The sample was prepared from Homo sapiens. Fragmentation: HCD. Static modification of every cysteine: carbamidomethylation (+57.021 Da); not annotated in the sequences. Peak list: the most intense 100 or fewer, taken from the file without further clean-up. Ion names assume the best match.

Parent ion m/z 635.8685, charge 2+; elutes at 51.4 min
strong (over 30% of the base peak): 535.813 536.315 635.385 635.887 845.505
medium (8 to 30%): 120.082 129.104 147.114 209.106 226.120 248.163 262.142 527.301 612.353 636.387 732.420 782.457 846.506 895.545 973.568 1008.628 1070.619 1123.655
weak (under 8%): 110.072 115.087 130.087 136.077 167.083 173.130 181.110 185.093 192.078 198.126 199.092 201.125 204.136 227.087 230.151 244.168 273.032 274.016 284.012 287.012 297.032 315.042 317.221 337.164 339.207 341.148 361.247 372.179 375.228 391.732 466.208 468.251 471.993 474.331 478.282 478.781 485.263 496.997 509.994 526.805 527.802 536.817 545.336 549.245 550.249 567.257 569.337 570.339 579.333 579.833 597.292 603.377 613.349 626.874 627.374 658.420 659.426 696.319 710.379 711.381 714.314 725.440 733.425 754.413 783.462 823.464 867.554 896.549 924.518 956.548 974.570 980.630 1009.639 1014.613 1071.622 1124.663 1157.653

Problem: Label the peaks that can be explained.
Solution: y1 = 147.114, y2 = 248.163, y3 = 361.247, y4 = 474.331, y5 = 603.377, y6 = 732.420, y7 = 845.505, y8 = 973.568, y9 = 1070.619, y9(2+) = 535.813, y10 = 1157.653, y10(2+) = 579.333, b2 = 201.125, y1-H2O = 129.104, y1-NH3 = 130.087, y2-H2O = 230.151, y8-H2O(2+) = 478.282, y9-H2O(2+) = 526.805, y9-NH3(2+) = 527.301, a2 = 173.130, int. SP-H2O = 167.083, int. SP = 185.093, int. PQ-CO = 198.126, int. PQ = 226.120, int. PQL = 339.207, int. LEE = 372.179, int. PQLE = 468.251, int. LEEL = 485.263, int. PQLEE = 597.292, int. PQLEEL = 710.379, y8-H2O(2+) iso1 = 478.781, y9-NH3(2+) iso1 = 527.802, y9(2+) iso1 = 536.315, y9(2+) iso2 = 536.817, y10(2+) iso1 = 579.833, int. PQLEEL iso1 = 711.381, y6 iso1 = 733.425, y7 iso1 = 846.506, y8 iso1 = 974.570, y9 iso1 = 1071.622

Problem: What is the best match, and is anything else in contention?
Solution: LSPQLEELITK 90%

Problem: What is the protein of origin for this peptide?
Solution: Retinoic acid receptor gamma (RARG, P13631), residues 182 to 192.

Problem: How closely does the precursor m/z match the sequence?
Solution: Computed m/z 635.8663, giving +3.5 ppm error.

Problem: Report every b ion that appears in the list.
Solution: b2.